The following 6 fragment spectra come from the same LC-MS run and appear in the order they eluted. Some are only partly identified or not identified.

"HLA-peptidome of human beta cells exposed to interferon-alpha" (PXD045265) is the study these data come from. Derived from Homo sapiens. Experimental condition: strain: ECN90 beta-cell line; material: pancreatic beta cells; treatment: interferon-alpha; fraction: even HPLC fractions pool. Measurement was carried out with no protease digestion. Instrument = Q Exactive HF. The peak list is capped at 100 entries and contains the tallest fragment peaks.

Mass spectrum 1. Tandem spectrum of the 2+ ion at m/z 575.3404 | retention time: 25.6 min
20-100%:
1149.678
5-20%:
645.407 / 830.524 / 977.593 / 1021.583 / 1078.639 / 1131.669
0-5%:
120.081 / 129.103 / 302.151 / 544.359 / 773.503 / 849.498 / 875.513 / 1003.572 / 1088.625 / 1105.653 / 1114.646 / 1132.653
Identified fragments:
544.359 → y4
645.407 → y5
773.503 → y6
830.524 → y7
977.593 → y8
1078.639 → y9
875.513 → b8
1003.572 → b9
129.103 → y1-H2O
302.151 → b3-H2O
1149.678 → p
120.081 → immonium F
Interpretation: ATFGKTIRQK
Conf.: near certain
Could also be: none close

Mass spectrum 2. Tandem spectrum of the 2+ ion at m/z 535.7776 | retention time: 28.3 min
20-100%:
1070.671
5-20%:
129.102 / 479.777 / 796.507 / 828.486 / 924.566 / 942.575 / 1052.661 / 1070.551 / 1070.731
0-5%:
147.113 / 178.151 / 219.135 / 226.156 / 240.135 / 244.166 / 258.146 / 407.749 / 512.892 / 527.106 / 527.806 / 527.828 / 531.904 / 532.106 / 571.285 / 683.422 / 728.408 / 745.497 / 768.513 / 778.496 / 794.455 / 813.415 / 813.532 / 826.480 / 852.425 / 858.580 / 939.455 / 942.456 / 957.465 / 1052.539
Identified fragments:
219.135 → y2
571.285 → y5
813.415 → y7
942.456 → y8
258.146 → b2
852.425 → b7
939.455 → b8
240.135 → b2-H2O
1070.551 → p
Interpretation: KELESQHSI
Conf.: very likely
Could also be: none close

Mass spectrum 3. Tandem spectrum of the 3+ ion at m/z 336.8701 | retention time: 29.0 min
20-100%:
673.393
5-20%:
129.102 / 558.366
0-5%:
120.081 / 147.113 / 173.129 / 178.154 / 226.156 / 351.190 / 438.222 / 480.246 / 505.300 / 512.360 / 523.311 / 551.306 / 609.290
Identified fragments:
351.190 → b3
438.222 → b4
551.306 → b5
523.311 → a5
Interpretation: GRHSLPKTL
Conf.: very likely
Could also be: none close

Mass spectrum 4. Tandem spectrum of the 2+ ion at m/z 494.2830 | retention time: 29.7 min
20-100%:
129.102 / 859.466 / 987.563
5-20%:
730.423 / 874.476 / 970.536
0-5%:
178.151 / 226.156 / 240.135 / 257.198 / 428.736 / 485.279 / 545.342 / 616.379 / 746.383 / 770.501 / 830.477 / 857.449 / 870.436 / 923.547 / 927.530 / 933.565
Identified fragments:
545.342 → y5
616.379 → y6
730.423 → y7
859.466 → y8
428.736 → b8++
240.135 → b2-H2O
485.279 → p-H2O++
987.563 → p
Interpretation: KENAGTVRI
Conf.: near certain
Could also be: none close

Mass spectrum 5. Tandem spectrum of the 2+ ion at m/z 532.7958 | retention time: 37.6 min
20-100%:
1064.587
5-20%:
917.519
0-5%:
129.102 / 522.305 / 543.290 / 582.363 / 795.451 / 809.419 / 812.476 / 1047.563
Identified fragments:
522.305 → y4
809.419 → y7
543.290 → b5
812.476 → b7
795.451 → b7-NH3
1064.587 → p
Interpretation: VRASELRSF
Conf.: likely
Could also be: KEERLRSF, long shot

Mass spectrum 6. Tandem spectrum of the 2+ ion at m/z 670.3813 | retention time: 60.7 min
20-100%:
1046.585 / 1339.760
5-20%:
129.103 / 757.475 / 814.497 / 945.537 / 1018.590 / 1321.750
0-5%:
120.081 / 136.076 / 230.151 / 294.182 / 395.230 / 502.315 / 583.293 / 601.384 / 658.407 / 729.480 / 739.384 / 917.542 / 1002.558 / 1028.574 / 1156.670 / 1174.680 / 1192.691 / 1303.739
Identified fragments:
294.182 → y2
395.230 → y3
583.293 → y5
739.384 → y7
502.315 → b4
601.384 → b5
658.407 → b6
757.475 → b7
814.497 → b8
945.537 → b9
1046.585 → b10
1174.680 → b11
1028.574 → b10-H2O
1156.670 → b11-H2O
729.480 → a7
917.542 → a9
1018.590 → a10
1339.760 → p
120.081 → immonium F
Interpretation: RVFVVGVGMTKF
Conf.: near certain
Could also be: none close